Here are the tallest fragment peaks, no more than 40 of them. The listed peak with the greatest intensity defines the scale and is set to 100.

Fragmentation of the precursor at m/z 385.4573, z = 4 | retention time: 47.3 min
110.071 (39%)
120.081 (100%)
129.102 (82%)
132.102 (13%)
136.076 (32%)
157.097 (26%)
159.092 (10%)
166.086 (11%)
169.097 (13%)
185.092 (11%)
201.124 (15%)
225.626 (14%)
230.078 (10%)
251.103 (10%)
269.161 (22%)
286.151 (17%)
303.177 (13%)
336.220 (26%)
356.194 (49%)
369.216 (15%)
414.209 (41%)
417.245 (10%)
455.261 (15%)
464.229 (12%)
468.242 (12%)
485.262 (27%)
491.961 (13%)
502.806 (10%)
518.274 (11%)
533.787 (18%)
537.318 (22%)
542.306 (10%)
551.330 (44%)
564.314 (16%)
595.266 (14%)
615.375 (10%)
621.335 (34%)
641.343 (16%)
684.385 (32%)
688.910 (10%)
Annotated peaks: 166.086 y1 | 537.318 y4 | 269.161 y4²⁺ | 684.385 y5 | 286.151 b2 | 414.209 b3 | 120.081 F immonium
Interpretation: REQVNDLFSRKF [fairly confident]
Modifications: none | Molecular formula: C68H107N21O20 | Calculated mass: 1537.8001 Da | Precursor error: -0.0 ppm | Share of listed intensity explained: 27% | Cleavages seen: 5 of 11 | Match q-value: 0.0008 | Precursor neutral mass: 1537.800 Da | Residues the ladder does not order: R1-E2, V4-L7, S9-K11

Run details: Species in the dataset: Escherichia coli and Homo sapiens. Sample details: strain: A549; material: cells. The workflow contained no protease digestion step. Spectra were acquired by HCD fragmentation; the instrument was Orbitrap Exploris 480.